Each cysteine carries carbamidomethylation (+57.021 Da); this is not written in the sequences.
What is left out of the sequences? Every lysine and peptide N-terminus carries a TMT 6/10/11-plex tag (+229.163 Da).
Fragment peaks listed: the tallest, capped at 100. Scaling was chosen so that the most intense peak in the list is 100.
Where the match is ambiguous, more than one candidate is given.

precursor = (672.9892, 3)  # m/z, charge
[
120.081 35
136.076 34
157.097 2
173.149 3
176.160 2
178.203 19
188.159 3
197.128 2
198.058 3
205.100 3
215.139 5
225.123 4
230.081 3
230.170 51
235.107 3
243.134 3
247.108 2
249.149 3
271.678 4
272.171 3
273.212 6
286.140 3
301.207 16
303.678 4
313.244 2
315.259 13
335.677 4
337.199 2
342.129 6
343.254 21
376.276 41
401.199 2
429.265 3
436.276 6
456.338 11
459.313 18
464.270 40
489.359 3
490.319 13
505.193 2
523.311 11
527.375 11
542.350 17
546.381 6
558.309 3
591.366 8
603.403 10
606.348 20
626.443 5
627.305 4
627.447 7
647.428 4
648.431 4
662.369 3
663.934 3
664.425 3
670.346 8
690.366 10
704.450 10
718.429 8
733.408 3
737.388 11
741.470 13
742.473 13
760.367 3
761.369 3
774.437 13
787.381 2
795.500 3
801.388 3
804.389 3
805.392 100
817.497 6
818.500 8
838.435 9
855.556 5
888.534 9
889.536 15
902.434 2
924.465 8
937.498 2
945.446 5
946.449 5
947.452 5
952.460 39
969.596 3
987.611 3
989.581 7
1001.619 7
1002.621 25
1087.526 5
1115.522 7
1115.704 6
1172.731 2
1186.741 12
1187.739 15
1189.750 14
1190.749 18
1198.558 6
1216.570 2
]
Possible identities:
#1 AYPEDFYTMM(ox)M(ox)K	99%
PTMs: oxidation on M10 and oxidation on M11
Calculated mass: 2015.9448 Da
Precursor mass error: +0.5 ppm
Bond coverage: 10 of 11
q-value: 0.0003
From protein: Peroxisomal sarcosine oxidase (Pipox, Q9D826)
Position in protein: 58-69
Order not fixed by the main ion series: P3-E4
Peak assignments: 376.276 y(1)+, 523.311 y(2)+, 670.346 y(3)+, 335.677 y(3)++, 801.388 y(4)+, 401.199 y(4)++, 902.434 y(5)+, 301.207 b(1)+, 464.270 b(2)+, 690.366 b(4)+, 805.392 b(5)+, 952.460 b(6)+, 1115.522 b(7)+, 1216.570 b(8)+, 459.313 y(2)-CH4SO+, 606.348 y(3)-CH4SO+, 303.678 y(3)-CH4SO++, 737.388 y(4)-CH4SO+, 838.435 y(5)-CH4SO+, 787.381 b(5)-H2O+, 1198.558 b(8)-H2O+, 273.212 a(1)+, 436.276 a(2)+, 662.369 a(4)+, 924.465 a(6)+, 1087.526 a(7)+, 342.129 int. PED, 505.193 int. YPED, 120.081 F immonium, 136.076 Y immonium, 230.170 whole tag
Likely also present: AGAESDGQFQFTGIK [z=3] - 429.265 b(3)+, 489.359 y(2)+, 546.381 y(3)+, 558.309 b(4)+, 647.428 y(4)+, 760.367 b(6)+, 945.446 b(8)+

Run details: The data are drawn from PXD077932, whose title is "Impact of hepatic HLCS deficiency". The analysed material came from Mus musculus. The sample: run type: fraction series; material: liver; genotype: Hlcs floxed; time: 24 h fasted; tmt mix: eGFP-injected control and iCre-injected Hlcs liver knockout; fraction: 3. Proteins were digested with trypsin. For these measurements the instrument was Orbitrap Fusion Lumos and fragmentation was done by HCD.